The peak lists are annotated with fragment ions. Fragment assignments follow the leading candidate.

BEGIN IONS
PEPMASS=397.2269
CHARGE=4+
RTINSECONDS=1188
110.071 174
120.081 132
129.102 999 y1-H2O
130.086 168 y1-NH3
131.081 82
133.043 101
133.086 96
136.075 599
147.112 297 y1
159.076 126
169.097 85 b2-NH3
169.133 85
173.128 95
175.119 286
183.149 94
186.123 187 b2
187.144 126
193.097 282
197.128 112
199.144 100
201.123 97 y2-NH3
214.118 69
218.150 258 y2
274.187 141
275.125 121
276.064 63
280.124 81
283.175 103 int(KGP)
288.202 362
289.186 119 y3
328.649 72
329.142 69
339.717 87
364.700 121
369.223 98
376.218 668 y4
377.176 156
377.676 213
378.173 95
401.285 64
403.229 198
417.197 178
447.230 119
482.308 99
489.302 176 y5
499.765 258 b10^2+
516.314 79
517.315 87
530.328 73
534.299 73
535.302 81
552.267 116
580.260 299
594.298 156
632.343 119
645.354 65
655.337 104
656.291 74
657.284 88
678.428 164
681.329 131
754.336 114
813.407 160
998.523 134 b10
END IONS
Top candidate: GKGPLKNTSDVISAAK
Reliability: good
Close rivals: none
Modifications: none
Monoisotopic mass: 1584.8835 Da
Precursor error: -3.2 ppm
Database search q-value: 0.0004
Protein match: Catenin alpha-1 (CTNNA1, P35221)
Protein positions: 732-747
Protein's organism: Homo sapiens
Precursor neutral mass: 1584.878 Da
Residues the ladder does not order: G1-K2, G3-D10

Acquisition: Taxonomy: Homo sapiens. Conditions of this sample: material: right atrium biopsy; clinical group: mitral valve regurgitation; fraction: 3. Protease used: trypsin. Data were collected with HCD fragmentation on Q Exactive.